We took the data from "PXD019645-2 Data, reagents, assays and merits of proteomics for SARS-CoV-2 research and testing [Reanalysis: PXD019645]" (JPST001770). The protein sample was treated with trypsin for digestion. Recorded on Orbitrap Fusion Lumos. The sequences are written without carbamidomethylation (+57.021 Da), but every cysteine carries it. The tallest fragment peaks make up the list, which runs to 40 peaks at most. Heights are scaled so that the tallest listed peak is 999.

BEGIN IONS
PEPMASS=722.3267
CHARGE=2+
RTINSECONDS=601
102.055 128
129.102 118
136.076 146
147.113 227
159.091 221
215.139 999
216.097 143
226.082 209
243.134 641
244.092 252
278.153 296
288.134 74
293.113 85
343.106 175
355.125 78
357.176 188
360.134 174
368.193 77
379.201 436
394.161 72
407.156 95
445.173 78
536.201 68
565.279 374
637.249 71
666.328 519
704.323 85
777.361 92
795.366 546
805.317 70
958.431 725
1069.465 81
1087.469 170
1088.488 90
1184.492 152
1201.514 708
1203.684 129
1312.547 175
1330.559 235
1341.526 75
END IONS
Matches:
1) IENEYETWTMK	0.99
Chemical formula: C64H94N14O22S; Share of listed intensity explained: 88%; Bonds covered: 10 of 10; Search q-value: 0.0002; Measured neutral mass: 1442.639 Da
Identified fragments: imm(E) 102.055 | y1-H2O 129.102 | imm(Y) 136.076 | y1 147.113 | imm(W) 159.091 | a2 215.139 | int. EN-CO 216.097 | int. EN-H2O 226.082 | b2 243.134 | int. EN 244.092 | y2 278.153 | int. TW 288.134 | int. EY 293.113 | b3 357.176 | y3 379.201 | int. YET 394.161 | int. NEY 407.156 | int. ENEY 536.201 | y4 565.279 | y5 666.328 | y6-H2O 777.361 | y6 795.366 | y7 958.431 | y8-H2O 1069.465 | y8 1087.469 | y9-NH3 1184.492 | y9 1201.514 | y10-H2O 1312.547 | y10 1330.559